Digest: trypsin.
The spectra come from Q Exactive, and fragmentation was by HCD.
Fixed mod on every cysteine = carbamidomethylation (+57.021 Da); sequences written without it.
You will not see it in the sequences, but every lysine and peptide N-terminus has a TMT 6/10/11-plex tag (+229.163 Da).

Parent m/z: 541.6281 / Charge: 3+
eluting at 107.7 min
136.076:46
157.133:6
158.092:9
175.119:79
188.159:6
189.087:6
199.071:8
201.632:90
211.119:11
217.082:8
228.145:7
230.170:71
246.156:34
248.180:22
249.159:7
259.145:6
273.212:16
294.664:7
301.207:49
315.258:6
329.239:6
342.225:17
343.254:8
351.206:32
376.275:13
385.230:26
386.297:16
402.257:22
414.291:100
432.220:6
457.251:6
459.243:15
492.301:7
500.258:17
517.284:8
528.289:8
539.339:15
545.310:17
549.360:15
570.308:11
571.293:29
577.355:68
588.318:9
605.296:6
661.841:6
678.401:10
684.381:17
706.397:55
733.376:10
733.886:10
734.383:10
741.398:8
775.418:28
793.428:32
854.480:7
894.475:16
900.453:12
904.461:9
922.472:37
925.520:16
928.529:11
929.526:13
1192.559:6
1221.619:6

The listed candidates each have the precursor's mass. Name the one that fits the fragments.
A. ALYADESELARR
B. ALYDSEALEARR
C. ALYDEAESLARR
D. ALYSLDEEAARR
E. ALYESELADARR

Answer: E
Matched b and y ions: 9 for A, 9 for B, 9 for C, 9 for D and 18 for E.

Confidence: 99%
Fragment assignments:
136.08	immonium Y
158.09	y1-NH3
175.12	y1
189.09	internal ES-CO
199.07	internal ES-H2O
201.63	y3++
217.08	internal ES
228.15	internal AR
230.17	cleaved tag
259.15	y4++
273.21	a1
294.66	y5++
301.21	b1
351.21	y6++
385.23	y3-NH3
386.30	a2
402.26	y3
414.29	b2
459.24	y8++
500.26	y4-NH3
517.28	y4
549.36	a3
570.31	y5-H2O
571.29	y5-NH3
577.36	b3
588.32	y5
605.30	y10++
661.84	y11++
678.40	a4
684.38	y6-NH3
706.40	b4
775.42	b5-H2O
793.43	b5
894.48	a6
900.45	y8-NH3
904.46	b6-H2O
922.47	b6
1192.56	y10-NH3
1221.62	b9